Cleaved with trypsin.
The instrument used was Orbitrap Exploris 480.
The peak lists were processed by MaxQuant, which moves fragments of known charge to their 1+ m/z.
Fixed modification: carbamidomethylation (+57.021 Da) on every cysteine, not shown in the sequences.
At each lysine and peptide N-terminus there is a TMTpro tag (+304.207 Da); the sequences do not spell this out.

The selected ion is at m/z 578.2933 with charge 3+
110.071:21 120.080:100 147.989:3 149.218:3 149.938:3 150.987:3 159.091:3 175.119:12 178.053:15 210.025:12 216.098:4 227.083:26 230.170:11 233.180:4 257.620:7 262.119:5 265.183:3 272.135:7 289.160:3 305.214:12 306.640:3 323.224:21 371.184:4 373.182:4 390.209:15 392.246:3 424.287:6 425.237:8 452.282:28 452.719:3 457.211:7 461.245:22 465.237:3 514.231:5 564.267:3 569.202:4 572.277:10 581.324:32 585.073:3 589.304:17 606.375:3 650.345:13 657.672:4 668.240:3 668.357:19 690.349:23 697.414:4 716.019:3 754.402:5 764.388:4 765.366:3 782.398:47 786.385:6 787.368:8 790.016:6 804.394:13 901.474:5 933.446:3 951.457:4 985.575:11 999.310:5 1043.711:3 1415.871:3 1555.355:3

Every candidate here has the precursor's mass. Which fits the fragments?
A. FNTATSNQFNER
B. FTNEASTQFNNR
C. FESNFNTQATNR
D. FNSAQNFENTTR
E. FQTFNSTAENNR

C, namely FESNFNTQATNR. b and y ions matched to peaks: 2 for A, 3 for B, 12 for C, 2 for D and 3 for E.

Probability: 0.99
Annotated peaks:
imm(F): 120.080
y1: 175.119
internal NT: 216.098
internal NF: 262.119
y2-NH3: 272.135
y2: 289.160
tag ion: 305.214
y3-NH3: 373.182
y3: 390.209
a1: 424.287
b1: 452.282
y4: 461.245
b2: 581.324
y5: 589.304
b3-H2O: 650.345
b3: 668.357
y6: 690.349
a4: 754.402
b4-H2O: 764.388
b4-NH3: 765.366
b4: 782.398
y7-H2O: 786.385
y7-NH3: 787.368
y7: 804.394
y8-H2O: 933.446
y8: 951.457